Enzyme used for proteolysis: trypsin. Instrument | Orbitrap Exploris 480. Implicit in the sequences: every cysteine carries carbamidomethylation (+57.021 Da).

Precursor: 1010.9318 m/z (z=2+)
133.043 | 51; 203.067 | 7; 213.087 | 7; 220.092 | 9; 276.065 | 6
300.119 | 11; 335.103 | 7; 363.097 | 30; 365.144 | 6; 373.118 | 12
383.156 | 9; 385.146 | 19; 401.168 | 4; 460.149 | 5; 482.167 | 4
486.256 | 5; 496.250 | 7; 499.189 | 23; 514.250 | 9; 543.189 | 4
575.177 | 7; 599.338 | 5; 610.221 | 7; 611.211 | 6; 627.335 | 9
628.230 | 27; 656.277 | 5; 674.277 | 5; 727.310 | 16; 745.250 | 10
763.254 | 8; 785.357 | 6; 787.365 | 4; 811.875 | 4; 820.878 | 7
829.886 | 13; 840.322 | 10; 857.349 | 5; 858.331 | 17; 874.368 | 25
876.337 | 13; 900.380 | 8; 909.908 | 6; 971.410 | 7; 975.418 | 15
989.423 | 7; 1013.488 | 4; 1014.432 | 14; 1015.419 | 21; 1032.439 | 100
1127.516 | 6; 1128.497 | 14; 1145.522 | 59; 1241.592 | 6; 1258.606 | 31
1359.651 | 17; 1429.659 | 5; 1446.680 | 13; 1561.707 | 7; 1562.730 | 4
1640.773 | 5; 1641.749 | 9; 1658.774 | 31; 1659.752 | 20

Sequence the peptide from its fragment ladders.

The neutral mass of the precursor (m/z 1010.9318, 2+) is 2019.849 Da.

The y ladder begins at 19.018 (water plus a proton) and is read from the C-terminus:
y ion 385.146: +366.128 = an unread stretch
y ion 499.189: +114.043 = N
y ion 628.230: +129.041 = E
y ion 874.368: +246.138 = tentatively F + V, order unknown
y ion 975.418: +101.050 = T
y ion 1032.439: +57.021 = G
y ion 1145.522: +113.083 = L/I
y ion 1258.606: +113.084 = L/I
y ion 1359.651: +101.045 = T
y ion 1446.680: +87.029 = S
y ion 1561.707: +115.027 = D
y ion 1658.774: +97.067 = P
Delta (MH+ - last y): 362.08 = an unread stretch

Beginning at a proton (1.007), read the b ions from the N-terminus:
b2 203.067: +202.060 = tentatively A + M, or D + S, order unknown
b3 363.097: +160.030 = C(+57.02)
b4 460.149: +97.052 = P
b5 575.177: +115.028 = D
b7 763.254: +188.077 = tentatively G + M, or S + T, order unknown
b8 876.337: +113.083 = L/I
b9 989.423: +113.086 = L/I

Result: <202.060>CPDSTLLGT<246.138>EN<366.128>, incomplete where a mass is shown. Leu and Ile weigh the same, so both are written L.

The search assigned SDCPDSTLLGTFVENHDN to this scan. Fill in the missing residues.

202.060: SD, 202.059 by calculation
246.138: FV, 246.137 by calculation
366.128: HDN, 366.129 by calculation
Peptide mass: 2019.848 Da (calculated).

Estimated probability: 99%
Peak annotations: 133.04 Imm-C(cam), 203.07 b2, 213.09 int. PD, 276.07 int. DC, 300.12 int. PDS, 335.10 a3, 363.10 b3, 373.12 int. DCP, 385.15 y3, 401.17 int. PDST, 460.15 b4, 482.17 y4-NH3, 499.19 y4, 514.25 int. PDSTL, 575.18 b5, 610.22 y5-H2O, 611.21 y5-NH3, 627.34 int. PDSTLL, 628.23 y5, 745.25 b7-H2O, 763.25 b7, 820.88 y15-H2O^2, 829.89 y15^2, 857.35 y7-NH3, 858.33 b8-H2O, 874.37 y7, 876.34 b8, 909.91 y16^2, 971.41 b9-H2O, 975.42 y8, 989.42 b9, 1014.43 y9-H2O, 1015.42 y9-NH3, 1032.44 y9, 1127.52 y10-H2O, 1128.50 y10-NH3, 1145.52 y10, 1241.59 y11-NH3, 1258.61 y11, 1359.65 y12, 1429.66 y13-NH3, 1446.68 y13, 1561.71 y14, 1640.77 y15-H2O, 1641.75 y15-NH3, 1658.77 y15